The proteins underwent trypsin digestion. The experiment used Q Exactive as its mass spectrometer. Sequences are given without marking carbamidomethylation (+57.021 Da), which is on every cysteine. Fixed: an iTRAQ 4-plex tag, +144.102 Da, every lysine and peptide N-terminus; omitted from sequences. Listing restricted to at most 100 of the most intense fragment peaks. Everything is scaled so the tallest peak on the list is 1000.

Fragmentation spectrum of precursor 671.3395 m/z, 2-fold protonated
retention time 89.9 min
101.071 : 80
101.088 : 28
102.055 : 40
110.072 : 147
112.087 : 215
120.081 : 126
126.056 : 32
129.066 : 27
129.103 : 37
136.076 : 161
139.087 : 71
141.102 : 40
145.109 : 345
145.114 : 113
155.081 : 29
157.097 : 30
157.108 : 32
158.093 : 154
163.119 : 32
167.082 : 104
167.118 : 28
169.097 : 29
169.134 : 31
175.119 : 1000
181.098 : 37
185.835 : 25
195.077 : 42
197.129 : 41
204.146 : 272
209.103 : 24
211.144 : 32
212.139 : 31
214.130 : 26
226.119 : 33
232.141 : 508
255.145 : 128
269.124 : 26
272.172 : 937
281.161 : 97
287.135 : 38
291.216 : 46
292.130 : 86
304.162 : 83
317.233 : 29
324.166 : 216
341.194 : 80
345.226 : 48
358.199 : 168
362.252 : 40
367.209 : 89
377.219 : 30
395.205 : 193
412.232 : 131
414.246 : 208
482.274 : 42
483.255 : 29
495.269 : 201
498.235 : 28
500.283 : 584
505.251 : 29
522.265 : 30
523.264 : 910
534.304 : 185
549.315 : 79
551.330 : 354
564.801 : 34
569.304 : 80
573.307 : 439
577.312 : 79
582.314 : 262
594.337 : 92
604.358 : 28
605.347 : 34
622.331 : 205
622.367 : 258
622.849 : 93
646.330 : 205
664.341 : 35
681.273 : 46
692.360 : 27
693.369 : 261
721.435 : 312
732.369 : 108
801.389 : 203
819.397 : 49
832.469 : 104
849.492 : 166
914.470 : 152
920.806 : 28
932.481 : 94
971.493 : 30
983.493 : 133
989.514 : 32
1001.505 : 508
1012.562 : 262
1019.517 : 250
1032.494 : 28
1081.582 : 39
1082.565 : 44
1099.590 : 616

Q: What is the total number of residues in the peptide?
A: The peptide has 10 residues.

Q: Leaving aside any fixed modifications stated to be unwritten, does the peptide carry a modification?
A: Yes, phosphorylation on S8.

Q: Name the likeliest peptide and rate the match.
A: SYQVAPLS(ph)PR (secure)

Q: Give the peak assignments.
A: 175.119 (y1); 272.172 (y2); 523.264 (b3); 232.141 (b1); 551.330 (y5-98); 145.109 (intact tag); 721.435 (y7-98); 204.146 (a1); 1012.562 (y9-98); 693.369 (b5); 622.367 (y6-98); 112.087 (R-17 immonium); 622.331 (b4); 495.269 (a3); 395.205 (b2); 849.492 (y8-98); 136.076 (Y immonium); 158.093 (y1-17); 255.145 (y2-17); 594.337 (a4); 367.209 (a2); 292.130 (internal YQ); 341.194 (y3-98); 101.071 (Q immonium); 141.102 (internal AP-28); 211.144 (internal PL); 157.108 (y1-18); 505.251 (b3-18); 169.097 (internal AP)

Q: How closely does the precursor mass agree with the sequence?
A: Calculation gives m/z 671.3379, hence an error of +2.5 ppm.